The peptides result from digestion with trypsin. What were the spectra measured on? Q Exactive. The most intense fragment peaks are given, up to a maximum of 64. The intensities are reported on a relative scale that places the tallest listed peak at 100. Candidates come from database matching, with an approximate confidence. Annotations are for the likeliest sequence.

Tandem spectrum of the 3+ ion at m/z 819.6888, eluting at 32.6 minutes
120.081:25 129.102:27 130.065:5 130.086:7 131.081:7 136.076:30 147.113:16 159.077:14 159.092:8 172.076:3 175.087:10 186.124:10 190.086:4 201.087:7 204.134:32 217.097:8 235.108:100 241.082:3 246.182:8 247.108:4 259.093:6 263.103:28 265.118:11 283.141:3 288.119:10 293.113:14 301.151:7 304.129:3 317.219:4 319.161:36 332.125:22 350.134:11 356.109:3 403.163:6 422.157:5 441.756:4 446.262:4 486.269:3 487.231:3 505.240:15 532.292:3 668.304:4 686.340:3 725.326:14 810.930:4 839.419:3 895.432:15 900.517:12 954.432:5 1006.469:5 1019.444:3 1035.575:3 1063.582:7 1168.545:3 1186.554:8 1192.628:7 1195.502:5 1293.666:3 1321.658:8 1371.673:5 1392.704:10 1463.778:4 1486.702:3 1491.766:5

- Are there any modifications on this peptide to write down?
  Yes, the following: deamidation on N19.

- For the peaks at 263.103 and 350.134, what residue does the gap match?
  Here the gap is 87.031, a match for serine (S) with its residue mass of 87.032.

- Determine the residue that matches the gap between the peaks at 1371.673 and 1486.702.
  Peak-to-peak difference 115.029; matches aspartate (D), residue mass 115.027.

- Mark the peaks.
  y1: 147.113
y2: 204.134
y3: 319.161
y4: 505.240
y5: 668.304
y6: 725.326
y8: 895.432
y10: 1186.554
y12: 1371.673
y12^2+: 686.340
y13: 1486.702
y16^2+: 954.432
b2: 263.103
b3: 350.134
y1-H2O: 129.102
y1-NH3: 130.086
y2-H2O: 186.124
y3-H2O: 301.151
y4-H2O: 487.231
y9-NH3: 1006.469
b3-H2O: 332.125
b4-H2O: 403.163
a2: 235.108
int SA-CO: 131.081
int SA: 159.077
int AE: 201.087
int EE-H2O: 241.082
int EE: 259.093
int EY-CO: 265.118
int SAE: 288.119
int EY: 293.113
int EYE: 422.157
Imm-F: 120.081
Imm-Y: 136.076
Imm-W: 159.092

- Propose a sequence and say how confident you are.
  1. DFSAEYEEDGKYQGLGYWN[+0.9840]GK, almost certain, 99%